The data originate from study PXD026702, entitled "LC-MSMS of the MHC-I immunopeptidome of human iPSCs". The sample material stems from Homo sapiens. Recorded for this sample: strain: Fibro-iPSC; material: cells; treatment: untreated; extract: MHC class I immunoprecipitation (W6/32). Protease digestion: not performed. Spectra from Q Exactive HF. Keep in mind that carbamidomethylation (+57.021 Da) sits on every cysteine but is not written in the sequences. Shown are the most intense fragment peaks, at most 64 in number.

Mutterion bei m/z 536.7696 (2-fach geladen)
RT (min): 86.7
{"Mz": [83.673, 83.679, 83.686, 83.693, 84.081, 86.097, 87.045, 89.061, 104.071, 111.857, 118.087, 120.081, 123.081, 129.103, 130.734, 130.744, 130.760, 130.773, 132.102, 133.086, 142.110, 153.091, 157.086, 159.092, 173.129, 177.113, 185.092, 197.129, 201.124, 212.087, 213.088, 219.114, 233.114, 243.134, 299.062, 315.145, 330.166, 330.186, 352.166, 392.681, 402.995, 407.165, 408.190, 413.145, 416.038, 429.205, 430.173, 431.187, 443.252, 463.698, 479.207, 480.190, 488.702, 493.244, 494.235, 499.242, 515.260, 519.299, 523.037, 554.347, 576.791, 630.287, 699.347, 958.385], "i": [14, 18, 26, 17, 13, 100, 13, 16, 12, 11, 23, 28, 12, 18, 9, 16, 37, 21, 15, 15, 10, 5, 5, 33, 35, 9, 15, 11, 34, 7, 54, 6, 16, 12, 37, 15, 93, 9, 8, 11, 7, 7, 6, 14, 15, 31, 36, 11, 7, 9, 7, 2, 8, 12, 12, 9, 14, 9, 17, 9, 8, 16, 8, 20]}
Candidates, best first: {"SLWQDIPDV": "very strong"}
Molecular formula: C49H73N11O16; Theoretical neutral mass: 1071.5237 Da; Bond coverage: 6 of 8; From protein: Rho guanine nucleotide exchange factor 19 (ARHGEF19, Q8IW93); Organism: Homo sapiens; Precursor neutral mass: 1071.525 Da
Annotation: {"y1 +V": 118.087, "y2 +D": 233.114, "y3 +P": 330.166, "y4 +I": 443.252, "b2 +SL": 201.124, "b4 +WQ": 515.260, "b5 +D": 630.287, "a2": 173.129, "int WQD": 430.173, "immonium L/I": 86.097, "immonium W": 159.092}